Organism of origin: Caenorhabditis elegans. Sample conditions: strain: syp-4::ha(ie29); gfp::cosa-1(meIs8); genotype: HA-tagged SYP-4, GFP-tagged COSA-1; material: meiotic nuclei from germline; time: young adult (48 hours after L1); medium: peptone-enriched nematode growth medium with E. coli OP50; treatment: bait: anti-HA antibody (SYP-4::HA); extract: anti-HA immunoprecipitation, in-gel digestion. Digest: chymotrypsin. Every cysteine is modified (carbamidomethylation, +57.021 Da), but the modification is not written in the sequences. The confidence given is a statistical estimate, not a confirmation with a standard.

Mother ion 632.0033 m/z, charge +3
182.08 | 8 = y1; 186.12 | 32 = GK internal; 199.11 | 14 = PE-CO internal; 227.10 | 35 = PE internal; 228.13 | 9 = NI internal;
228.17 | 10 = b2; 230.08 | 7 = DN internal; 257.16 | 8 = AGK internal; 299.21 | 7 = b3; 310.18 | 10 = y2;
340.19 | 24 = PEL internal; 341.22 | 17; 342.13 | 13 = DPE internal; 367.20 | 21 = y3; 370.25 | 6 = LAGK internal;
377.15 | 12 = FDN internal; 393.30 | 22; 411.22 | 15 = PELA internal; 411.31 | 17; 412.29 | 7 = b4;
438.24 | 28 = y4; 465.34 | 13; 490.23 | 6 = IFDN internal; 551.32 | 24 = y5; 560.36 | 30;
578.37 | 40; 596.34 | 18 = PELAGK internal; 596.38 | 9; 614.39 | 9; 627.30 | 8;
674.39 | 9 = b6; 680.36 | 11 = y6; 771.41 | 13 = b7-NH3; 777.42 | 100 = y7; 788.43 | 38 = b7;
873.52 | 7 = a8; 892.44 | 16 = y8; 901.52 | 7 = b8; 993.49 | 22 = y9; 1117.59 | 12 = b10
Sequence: VKAIFDNITDPELAGKY, probability 99%
Share of listed intensity explained: 77%
Bond coverage: 14 of 16
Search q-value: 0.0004
From protein: Probable arginine kinase F46H5.3 (F46H5.3, Q10454)
Residues: 192-208
Organism: Caenorhabditis elegans
Order not fixed by the main ion series: V1-K2, F5-D6